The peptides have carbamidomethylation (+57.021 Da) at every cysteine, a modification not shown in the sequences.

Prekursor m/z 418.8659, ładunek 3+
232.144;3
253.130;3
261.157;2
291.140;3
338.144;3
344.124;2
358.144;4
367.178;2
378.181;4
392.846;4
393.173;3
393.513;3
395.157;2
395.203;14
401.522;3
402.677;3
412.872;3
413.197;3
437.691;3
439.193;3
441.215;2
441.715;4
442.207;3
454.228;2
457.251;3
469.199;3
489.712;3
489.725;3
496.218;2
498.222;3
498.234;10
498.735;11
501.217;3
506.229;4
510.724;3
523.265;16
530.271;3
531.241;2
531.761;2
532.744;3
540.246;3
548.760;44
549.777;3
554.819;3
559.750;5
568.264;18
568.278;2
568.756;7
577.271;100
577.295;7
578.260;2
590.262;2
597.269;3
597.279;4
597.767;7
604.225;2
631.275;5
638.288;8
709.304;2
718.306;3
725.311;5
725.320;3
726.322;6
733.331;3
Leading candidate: TGTNRSDQYGR (99%)
Mods: none
Elemental formula: C49H79N19O20
Precursor mass error: +0.8 ppm
Intensity explained: 63%
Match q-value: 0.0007
Taxon: Achromobacter lyticus
Precursor neutral mass: 1253.576 Da
Termini: one end was not made by the enzyme
Residues the ladder does not order: G10-R11
Explained peaks:
232.144;3 "y2"
253.130;3 "unassigned"
261.157;2 "unassigned"
291.140;3 "unassigned"
338.144;3 "unassigned"
344.124;2 "unassigned"
358.144;4 "unassigned"
367.178;2 "unassigned"
378.181;4 "y3-NH3"
392.846;4 "unassigned"
393.173;3 "unassigned"
393.513;3 "unassigned"
395.157;2 "unassigned"
395.203;14 "y3"
401.522;3 "unassigned"
402.677;3 "unassigned"
412.872;3 "unassigned"
413.197;3 "unassigned"
437.691;3 "unassigned"
439.193;3 "unassigned"
441.215;2 "y7++"
441.715;4 "unassigned"
442.207;3 "unassigned"
454.228;2 "unassigned"
457.251;3 "unassigned"
469.199;3 "unassigned"
489.712;3 "unassigned"
489.725;3 "y8-NH3++"
496.218;2 "unassigned"
498.222;3 "unassigned"
498.234;10 "y8++"
498.735;11 "y8++ 13C"
501.217;3 "unassigned"
506.229;4 "y4-NH3"
510.724;3 "unassigned"
523.265;16 "y4"
530.271;3 "b5"
531.241;2 "unassigned"
531.761;2 "unassigned"
532.744;3 "unassigned"
540.246;3 "y9-NH3++"
548.760;44 "y9++"
549.777;3 "unassigned"
554.819;3 "unassigned"
559.750;5 "unassigned"
568.264;18 "y10-H2O++"
568.278;2 "unassigned"
568.756;7 "y10-NH3++"
577.271;100 "y10++"
577.295;7 "unassigned"
578.260;2 "unassigned"
590.262;2 "unassigned"
597.269;3 "unassigned"
597.279;4 "unassigned"
597.767;7 "unassigned"
604.225;2 "unassigned"
631.275;5 "unassigned"
638.288;8 "y5"
709.304;2 "unassigned"
718.306;3 "unassigned"
725.311;5 "unassigned"
725.320;3 "y6"
726.322;6 "unassigned"
733.331;3 "unassigned"

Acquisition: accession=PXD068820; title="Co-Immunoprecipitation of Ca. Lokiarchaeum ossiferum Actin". The sample was sourced from Candidatus Lokiarchaeum ossiferum. Recorded for this sample: material: formaldehyde-crosslinked cell lysate; treatment: anti-Lokiactin antibody pull-down; extract: immunoprecipitation, on-bead digest. The protease here was trypsin. Instrument for these spectra: timsTOF HT.